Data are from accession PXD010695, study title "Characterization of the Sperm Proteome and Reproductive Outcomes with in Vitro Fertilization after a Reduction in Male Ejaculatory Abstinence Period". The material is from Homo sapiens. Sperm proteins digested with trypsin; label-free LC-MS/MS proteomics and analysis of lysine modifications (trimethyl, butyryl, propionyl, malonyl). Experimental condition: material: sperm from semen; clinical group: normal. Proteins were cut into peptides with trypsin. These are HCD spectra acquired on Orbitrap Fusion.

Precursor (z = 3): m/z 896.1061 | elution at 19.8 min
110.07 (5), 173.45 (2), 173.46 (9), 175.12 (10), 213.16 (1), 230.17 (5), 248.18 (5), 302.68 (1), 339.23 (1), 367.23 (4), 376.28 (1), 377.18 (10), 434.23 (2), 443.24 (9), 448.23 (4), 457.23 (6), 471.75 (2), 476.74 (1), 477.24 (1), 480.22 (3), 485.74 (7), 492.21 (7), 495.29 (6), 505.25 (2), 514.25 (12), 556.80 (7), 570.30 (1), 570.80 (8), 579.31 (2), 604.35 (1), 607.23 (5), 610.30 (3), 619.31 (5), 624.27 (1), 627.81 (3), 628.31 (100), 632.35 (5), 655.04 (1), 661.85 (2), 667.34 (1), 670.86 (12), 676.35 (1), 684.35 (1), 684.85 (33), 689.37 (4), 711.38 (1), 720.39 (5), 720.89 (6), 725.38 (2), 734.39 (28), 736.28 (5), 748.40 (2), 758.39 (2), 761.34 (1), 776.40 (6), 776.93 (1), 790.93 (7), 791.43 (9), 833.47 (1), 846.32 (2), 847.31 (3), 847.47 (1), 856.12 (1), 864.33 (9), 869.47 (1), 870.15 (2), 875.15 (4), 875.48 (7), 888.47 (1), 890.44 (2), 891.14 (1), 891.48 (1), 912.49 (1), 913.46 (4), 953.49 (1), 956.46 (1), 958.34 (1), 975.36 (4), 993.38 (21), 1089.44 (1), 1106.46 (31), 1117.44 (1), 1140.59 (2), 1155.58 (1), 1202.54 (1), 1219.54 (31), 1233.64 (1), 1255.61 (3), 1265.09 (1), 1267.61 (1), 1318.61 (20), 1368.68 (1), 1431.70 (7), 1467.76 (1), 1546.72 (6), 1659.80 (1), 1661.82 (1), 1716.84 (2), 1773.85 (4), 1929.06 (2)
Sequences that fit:
- [+229.1629]-HQHGSHGGLDIVIIEQEDDSDR: near certain, 99%
Calculated mass: 2685.2946 Da
Backbone bonds with an ion: 20 of 21
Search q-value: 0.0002
Organism: Homo sapiens
Precursor neutral mass: 2685.296 Da
Order not fixed by the main ion series: S20-D21
Explained peaks: 175.12 is y(1), 377.18 is y(3), 492.21 is y(4), 607.23 is y(5), 736.28 is y(6), 864.33 is y(7), 993.38 is y(8), 1106.46 is y(9), 1219.54 is y(10), 1318.61 is y(11), 1431.70 is y(12), 1546.72 is y(13), 1659.80 is y(14), 1716.84 is y(15), 1773.85 is y(16), 367.23 is b(1), 495.29 is b(2), 632.35 is b(3), 689.37 is b(4), 776.40 is b(5), 913.46 is b(6), 457.23 is b(6)²⁺, 485.74 is b(7)²⁺, 514.25 is b(8)²⁺, 1140.59 is b(9), 570.80 is b(9)²⁺, 1255.61 is b(10), 628.31 is b(10)²⁺, 684.85 is b(11)²⁺, 1467.76 is b(12), 734.39 is b(12)²⁺, 790.93 is b(13)²⁺, 847.47 is b(14)²⁺, 1155.58 is b(19)²⁺, 846.32 is y(7)-H2O, 847.31 is y(7)-NH3, 975.36 is y(8)-H2O, 1089.44 is y(9)-NH3, 758.39 is b(5)-H2O, 448.23 is b(6)-H2O²⁺, 476.74 is b(7)-H2O²⁺, 505.25 is b(8)-H2O²⁺, 619.31 is b(10)-H2O²⁺, 725.38 is b(12)-H2O²⁺, 339.23 is a(1), 604.35 is a(3), 748.40 is a(5), 890.44 is prec-NH3³⁺, 213.16 is internal-IV, 110.07 is imm. H, 230.17 is intact tag, 791.43 is b(13)²⁺ isotope